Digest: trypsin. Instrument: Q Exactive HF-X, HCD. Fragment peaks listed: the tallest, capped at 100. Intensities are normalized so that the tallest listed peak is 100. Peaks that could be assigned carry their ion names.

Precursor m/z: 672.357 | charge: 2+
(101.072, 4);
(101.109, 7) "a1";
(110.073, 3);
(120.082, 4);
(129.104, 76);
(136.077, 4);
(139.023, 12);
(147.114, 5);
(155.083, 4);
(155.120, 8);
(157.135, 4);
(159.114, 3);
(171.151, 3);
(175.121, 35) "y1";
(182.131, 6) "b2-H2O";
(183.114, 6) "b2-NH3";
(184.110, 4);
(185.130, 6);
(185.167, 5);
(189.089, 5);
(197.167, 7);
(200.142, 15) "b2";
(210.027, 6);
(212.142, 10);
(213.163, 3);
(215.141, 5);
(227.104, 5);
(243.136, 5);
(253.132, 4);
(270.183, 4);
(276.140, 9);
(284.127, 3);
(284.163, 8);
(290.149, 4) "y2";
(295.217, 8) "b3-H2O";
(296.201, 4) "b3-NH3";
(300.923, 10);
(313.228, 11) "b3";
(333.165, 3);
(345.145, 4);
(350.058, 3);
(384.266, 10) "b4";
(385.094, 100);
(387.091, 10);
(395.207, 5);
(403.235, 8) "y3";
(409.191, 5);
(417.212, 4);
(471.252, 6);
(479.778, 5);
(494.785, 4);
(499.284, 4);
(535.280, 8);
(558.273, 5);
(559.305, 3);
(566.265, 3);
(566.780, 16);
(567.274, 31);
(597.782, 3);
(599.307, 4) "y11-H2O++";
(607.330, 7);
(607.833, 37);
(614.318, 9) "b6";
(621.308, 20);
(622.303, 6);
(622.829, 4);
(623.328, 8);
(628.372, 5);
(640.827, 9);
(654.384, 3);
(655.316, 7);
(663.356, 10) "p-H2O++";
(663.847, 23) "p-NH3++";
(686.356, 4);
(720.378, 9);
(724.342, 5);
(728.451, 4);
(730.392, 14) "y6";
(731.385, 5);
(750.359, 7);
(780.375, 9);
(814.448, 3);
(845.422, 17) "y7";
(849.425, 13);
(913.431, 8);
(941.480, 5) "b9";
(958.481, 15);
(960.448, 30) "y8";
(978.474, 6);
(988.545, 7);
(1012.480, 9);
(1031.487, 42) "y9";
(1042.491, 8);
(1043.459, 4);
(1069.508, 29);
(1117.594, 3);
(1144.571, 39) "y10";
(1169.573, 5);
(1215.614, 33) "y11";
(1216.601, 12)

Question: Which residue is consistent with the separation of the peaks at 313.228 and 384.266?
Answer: For a gap of 71.038, the match is alanine (A), with residue mass 71.037.

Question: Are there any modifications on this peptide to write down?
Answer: No modification to report.

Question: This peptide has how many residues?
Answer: 12 residues long.

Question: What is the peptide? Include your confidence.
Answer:
1. KALADDNNVLDR, probability 99%

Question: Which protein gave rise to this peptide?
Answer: Deoxynucleoside kinase (KII88_03410, A0AB35FYM1, Leuconostoc gelidum), residues 67 to 78 (shared; other genes: 1).

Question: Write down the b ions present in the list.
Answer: b2, b3, b4, b6 and b9.